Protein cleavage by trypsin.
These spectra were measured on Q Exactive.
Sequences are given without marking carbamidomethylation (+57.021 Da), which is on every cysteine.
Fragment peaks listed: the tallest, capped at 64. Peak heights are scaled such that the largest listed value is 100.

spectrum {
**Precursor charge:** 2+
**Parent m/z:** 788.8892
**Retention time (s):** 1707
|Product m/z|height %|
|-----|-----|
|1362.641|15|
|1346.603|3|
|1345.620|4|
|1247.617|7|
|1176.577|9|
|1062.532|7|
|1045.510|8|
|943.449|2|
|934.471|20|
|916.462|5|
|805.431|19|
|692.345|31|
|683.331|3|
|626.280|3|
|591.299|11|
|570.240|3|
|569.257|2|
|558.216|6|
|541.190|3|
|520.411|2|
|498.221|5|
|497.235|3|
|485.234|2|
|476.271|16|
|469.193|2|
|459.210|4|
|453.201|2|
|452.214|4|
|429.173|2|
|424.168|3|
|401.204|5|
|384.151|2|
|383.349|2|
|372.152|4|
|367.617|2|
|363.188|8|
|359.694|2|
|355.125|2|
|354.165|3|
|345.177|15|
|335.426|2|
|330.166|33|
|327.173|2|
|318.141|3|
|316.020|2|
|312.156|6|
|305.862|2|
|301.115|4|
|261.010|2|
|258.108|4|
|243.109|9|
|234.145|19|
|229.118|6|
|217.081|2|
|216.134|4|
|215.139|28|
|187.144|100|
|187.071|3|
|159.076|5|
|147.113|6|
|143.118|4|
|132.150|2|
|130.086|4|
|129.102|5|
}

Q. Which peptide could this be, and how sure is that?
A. TLDANQEITDLESK
Probability correct: 99%

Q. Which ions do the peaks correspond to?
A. 129.102 y1-H2O | 130.086 y1-NH3 | 147.113 y1 | 159.076 int DA-CO | 187.071 int DA | 187.144 a2 | 215.139 b2 | 216.134 y2-H2O | 217.081 int TD | 229.118 int LD | 234.145 y2 | 243.109 int NQ | 258.108 int QE | 301.115 int DAN | 312.156 b3-H2O | 330.166 b3 | 345.177 y3-H2O | 363.188 y3 | 372.152 int NQE | 401.204 b4 | 429.173 int DANQ | 459.210 int EITD | 476.271 y4 | 485.234 int NQEI | 497.235 b5-H2O | 498.221 b5-NH3 | 591.299 y5 | 626.280 b6-NH3 | 692.345 y6 | 805.431 y7 | 916.462 y8-H2O | 934.471 y8 | 1045.510 y9-NH3 | 1062.532 y9 | 1176.577 y10 | 1247.617 y11 | 1345.620 y12-NH3 | 1362.641 y12

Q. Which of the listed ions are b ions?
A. b2, b3 and b4.

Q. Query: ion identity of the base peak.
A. That peak, m/z 187.144, is a2: the first 2 residues (TL), charge 1+, minus CO.

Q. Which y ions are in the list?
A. y1, y2, y3, y4, y5, y6, y7, y8, y9, y10, y11 and y12.